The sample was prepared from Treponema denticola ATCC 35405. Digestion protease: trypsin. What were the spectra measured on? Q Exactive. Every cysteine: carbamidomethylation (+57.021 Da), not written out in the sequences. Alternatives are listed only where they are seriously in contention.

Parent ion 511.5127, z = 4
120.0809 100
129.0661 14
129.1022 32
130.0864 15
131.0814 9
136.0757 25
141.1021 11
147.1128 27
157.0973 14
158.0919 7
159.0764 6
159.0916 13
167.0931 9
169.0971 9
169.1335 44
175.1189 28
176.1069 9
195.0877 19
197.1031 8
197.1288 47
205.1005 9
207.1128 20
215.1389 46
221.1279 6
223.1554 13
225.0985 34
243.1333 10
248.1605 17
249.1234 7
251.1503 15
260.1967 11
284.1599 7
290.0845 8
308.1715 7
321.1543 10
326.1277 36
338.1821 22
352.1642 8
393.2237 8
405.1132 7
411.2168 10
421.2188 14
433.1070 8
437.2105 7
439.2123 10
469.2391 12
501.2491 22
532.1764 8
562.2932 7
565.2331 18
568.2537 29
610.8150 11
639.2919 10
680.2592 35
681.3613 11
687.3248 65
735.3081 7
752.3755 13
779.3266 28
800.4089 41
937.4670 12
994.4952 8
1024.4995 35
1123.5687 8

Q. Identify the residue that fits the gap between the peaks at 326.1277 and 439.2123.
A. The residue mass of leucine or isoleucine (L/I) is 113.0841, which matches the gap of 113.0846.

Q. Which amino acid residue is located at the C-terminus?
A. It is arginine (R).

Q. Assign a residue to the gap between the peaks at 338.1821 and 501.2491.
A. The peaks are 163.0670 apart, matching tyrosine (Y) with residue mass 163.0633.

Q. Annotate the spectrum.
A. [(136.08, "imm Y"), (158.09, "y1-NH3"), (159.09, "imm W"), (175.12, "y1"), (284.16, "int(PVS)"), (308.17, "int(GHI)"), (321.15, "y2-NH3"), (326.13, "b3"), (338.18, "y2"), (411.22, "a4"), (421.22, "int(PVSH)"), (439.21, "b4"), (469.24, "y6 2+"), (501.25, "y3"), (562.29, "y8 2+"), (568.25, "b5"), (610.82, "y9 2+"), (687.32, "y4"), (752.38, "b7"), (800.41, "y5"), (937.47, "y6"), (1024.50, "y7"), (1123.57, "y8")]

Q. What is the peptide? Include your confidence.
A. {"MGHIELAAPVSHIWYYR": 0.99}

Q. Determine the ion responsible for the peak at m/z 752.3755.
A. m/z 752.3755 corresponds to b7, i.e. the first 7 residues (MGHIELA), charge 1+.

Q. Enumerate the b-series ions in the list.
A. b3, b4, b5 and b7.

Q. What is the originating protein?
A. DNA-directed RNA polymerase subunit beta' (rpoC, Q73JJ8), residues 92 to 108.